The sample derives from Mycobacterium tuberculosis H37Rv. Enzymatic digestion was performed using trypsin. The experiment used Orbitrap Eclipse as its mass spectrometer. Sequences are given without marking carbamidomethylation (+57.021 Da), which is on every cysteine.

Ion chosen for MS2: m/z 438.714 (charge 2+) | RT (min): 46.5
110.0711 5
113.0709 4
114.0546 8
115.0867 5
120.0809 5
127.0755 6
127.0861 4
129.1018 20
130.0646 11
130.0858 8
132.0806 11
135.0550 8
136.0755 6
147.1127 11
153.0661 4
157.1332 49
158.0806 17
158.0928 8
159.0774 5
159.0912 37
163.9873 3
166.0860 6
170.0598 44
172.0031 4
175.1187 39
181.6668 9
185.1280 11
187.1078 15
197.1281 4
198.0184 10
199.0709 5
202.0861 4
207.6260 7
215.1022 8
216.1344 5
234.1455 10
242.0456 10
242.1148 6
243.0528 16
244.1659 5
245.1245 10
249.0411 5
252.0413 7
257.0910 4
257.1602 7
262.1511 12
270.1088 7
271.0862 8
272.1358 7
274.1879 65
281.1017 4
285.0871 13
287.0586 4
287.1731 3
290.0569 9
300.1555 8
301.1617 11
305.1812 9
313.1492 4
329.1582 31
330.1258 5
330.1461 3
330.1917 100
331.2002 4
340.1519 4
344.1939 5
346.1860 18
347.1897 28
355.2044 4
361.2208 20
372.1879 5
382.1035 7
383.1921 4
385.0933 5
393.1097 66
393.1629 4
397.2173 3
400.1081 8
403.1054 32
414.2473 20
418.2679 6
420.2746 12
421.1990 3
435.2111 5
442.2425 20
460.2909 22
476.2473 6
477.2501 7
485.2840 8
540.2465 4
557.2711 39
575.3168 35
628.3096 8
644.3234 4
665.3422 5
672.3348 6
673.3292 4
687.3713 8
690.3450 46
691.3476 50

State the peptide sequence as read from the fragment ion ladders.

Precursor at m/z 438.714 and 2+, hence neutral mass 875.413 Da.

y series, C-terminal end first, starting from the mass of water plus a proton (19.018):
y1 175.1187: +156.1009 = R
y2 262.1511: +87.0324 = S
y3 361.2208: +99.0697 = V
y4 460.2909: +99.0701 = V
y5 575.3168: +115.0259 = D
y6 690.3450: +115.0282 = D
Subtract the last y ion from the whole peptide (MH+): 186.08 = W

Answer: the peptide is WDDVVSR, with calculated mass 875.414 Da.

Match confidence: 99%
Marked peaks: 158.09 -> y1-NH3; 159.09 -> imm(W); 175.12 -> y1; 245.12 -> y2-NH3; 262.15 -> y2; 344.19 -> y3-NH3; 361.22 -> y3; 460.29 -> y4; 575.32 -> y5; 672.33 -> y6-H2O; 690.35 -> y6